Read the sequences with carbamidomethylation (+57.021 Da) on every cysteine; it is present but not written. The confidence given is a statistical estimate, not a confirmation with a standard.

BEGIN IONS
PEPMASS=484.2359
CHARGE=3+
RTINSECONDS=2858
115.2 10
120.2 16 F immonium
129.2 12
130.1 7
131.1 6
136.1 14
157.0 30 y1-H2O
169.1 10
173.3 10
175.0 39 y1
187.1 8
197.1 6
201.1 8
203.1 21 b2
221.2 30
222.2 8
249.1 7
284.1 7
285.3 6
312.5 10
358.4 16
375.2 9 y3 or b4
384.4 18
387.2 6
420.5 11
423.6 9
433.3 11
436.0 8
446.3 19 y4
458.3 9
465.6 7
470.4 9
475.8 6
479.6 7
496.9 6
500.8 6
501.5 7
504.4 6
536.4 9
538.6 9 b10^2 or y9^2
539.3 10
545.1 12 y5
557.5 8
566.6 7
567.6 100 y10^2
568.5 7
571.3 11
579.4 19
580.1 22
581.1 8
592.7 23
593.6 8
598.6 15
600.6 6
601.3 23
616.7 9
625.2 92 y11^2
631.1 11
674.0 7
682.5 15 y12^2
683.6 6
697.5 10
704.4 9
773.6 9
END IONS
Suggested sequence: SDDGFRLDVAAER (confidence 0.99)
Elemental formula: C60H95N19O23; Error: +0.7 ppm; Matched intensity: 40%; Cleavages seen: 6 of 12; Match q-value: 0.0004

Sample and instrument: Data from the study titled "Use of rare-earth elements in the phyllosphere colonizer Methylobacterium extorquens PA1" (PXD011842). Source organism: Methylorubrum extorquens PA1. The sample: strain: PA1; material: bacterial cells. The digesting enzyme was trypsin. Fragmentation was carried out by HCD, with Orbitrap Fusion as the instrument. MS2 resolution: low (0.5 m/z tolerance).